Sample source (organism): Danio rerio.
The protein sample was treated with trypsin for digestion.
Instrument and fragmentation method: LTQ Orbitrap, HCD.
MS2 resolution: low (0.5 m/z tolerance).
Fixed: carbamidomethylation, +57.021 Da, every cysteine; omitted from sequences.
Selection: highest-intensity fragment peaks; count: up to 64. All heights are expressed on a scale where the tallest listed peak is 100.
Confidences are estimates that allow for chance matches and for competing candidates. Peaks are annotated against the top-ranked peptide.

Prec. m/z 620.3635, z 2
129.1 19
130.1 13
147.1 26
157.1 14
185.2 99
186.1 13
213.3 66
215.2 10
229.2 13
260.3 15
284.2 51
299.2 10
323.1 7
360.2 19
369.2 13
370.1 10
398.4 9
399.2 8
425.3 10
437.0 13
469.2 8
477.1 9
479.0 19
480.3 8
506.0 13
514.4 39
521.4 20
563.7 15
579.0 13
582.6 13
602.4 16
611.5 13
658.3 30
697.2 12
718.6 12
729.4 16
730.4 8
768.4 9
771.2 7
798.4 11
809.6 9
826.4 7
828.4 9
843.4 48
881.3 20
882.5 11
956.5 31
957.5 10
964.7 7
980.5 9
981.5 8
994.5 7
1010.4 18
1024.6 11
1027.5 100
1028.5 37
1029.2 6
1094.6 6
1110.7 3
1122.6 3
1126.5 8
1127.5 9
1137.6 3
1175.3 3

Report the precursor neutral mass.
1238.712 Da, i.e. (m/z − 1.00728) × 2.

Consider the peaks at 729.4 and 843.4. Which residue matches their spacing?
The residue mass of asparagine (N) is 114.0, which matches the gap of 114.0.

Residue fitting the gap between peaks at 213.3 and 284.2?
Taking the difference yields 70.9, in agreement with alanine (A), residue mass 71.0.

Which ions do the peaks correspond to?
129.1 (y1-H2O), 147.1 (y1), 185.2 (a2), 213.3 (b2), 260.3 (y2), 284.2 (b3), 369.2 (a4), 479.0 (y8++), 514.4 (y9++), 521.4 (y4), 582.6 (b6), 611.5 (p-H2O++), 658.3 (y5), 729.4 (y6), 730.4 (y6 iso1), 826.4 (y7-NH3), 843.4 (y7), 956.5 (y8), 957.5 (y8 iso1), 980.5 (b9), 1027.5 (y9), 1028.5 (y9 iso1), 1126.5 (y10)

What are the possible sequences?
IVALNAHNFLK
Est. probability: 99%

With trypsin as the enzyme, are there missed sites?
None present.

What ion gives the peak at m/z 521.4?
m/z 521.4 is identified as y4, representing the last 4 residues (NFLK), charge 1+.